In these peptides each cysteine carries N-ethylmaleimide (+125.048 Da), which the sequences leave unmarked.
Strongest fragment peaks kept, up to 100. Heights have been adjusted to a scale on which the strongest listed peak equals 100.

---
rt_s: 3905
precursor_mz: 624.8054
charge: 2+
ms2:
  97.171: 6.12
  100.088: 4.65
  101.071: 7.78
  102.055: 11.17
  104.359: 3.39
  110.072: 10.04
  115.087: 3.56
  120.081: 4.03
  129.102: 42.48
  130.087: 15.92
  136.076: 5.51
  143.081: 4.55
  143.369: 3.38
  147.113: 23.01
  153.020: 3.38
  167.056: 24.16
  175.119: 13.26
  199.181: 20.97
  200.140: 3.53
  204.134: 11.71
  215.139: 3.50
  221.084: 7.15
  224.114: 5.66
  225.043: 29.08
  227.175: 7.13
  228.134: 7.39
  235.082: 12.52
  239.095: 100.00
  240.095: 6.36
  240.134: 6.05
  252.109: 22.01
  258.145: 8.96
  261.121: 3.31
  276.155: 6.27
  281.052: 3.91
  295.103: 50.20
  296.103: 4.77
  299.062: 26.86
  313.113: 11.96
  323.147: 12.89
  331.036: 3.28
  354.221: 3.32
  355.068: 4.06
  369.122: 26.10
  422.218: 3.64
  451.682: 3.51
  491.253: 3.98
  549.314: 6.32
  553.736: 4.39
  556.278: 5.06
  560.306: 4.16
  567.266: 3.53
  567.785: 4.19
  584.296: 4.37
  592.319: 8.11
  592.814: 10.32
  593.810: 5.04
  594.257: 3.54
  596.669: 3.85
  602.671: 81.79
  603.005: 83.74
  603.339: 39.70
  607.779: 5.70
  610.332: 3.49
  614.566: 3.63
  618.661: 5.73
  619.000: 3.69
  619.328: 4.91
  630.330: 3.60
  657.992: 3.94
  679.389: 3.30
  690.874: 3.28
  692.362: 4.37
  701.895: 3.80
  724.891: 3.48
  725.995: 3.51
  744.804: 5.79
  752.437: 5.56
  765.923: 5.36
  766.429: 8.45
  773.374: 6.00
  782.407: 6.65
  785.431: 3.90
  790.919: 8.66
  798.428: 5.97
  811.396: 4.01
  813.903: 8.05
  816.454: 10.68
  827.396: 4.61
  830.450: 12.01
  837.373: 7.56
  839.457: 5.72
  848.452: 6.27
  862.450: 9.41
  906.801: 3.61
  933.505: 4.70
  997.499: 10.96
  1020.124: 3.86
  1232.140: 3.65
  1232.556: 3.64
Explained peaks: 147.113 -> y1 +K, 204.134 -> y2 +G, 827.396 -> y7, 997.499 -> y9 +AV, 567.785 -> y10 2+ +H, 252.109 -> b2 +NH, 323.147 -> b3 +A, 422.218 -> b4 +V, 129.102 -> y1-H2O, 130.087 -> y1-NH3, 933.505 -> y9-CH4SO, 235.082 -> b2-NH3, 224.114 -> a2, 102.055 -> imm. E, 110.072 -> imm. H, 120.081 -> imm. F
Leading candidate: NHAVTM[Oxidation]FEVGK
Confidence: high
Modifications: oxidation on M6
Mass error: -0.5 ppm
Share of listed intensity explained: 18%
Cleavages seen: 6 of 10
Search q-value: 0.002
Residues the ladder does not order: T5-V9

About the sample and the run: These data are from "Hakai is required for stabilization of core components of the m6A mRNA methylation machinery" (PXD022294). Sample species: Drosophila melanogaster. Experimental condition: strain: S2R+; material: cells; genotype: control knockdown (lacZ dsRNA). The peptides result from digestion with trypsin. Instrument: Q Exactive Plus; fragmentation: HCD.